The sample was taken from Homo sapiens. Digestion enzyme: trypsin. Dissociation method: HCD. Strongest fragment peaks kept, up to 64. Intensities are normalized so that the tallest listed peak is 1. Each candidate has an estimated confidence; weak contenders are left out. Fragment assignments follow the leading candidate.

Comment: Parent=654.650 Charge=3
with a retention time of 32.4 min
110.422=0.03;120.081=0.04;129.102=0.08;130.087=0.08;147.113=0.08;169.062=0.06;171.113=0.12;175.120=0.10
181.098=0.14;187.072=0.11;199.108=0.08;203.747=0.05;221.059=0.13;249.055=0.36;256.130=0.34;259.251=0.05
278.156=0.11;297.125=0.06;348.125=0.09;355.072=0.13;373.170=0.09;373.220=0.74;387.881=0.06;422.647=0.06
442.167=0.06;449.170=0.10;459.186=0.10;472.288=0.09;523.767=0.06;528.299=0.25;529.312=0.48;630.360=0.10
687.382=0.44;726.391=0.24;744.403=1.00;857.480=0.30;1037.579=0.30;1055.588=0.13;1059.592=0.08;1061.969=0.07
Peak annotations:
int. GE-H2O 169.062
int. LG 171.113
y1 175.120
int. PT-H2O 181.098
int. GE 187.072
int. PT 199.108
y3 373.220
y4 472.288
y11++ 528.299
y5 529.312
y6 630.360
y7 687.382
y8-H2O 726.391
y8 744.403
y9 857.480
y11-H2O 1037.579
y11 1055.588
Ranked matches:
- SC[Carbamidomethyl]VTSGEGQPTLGGTGVPTR at M+1 [0.70]
- SC[Carbamidomethyl]VTSGEGQ[Deamidated]PTLGGTGVPTR [0.20]
The extra dalton could be deamidation or an isotope peak.
Protein: C-type lectin domain family 14 member A (CLEC14A, Q86T13)
Measured neutral mass: 1960.928 Da (M+1 peak)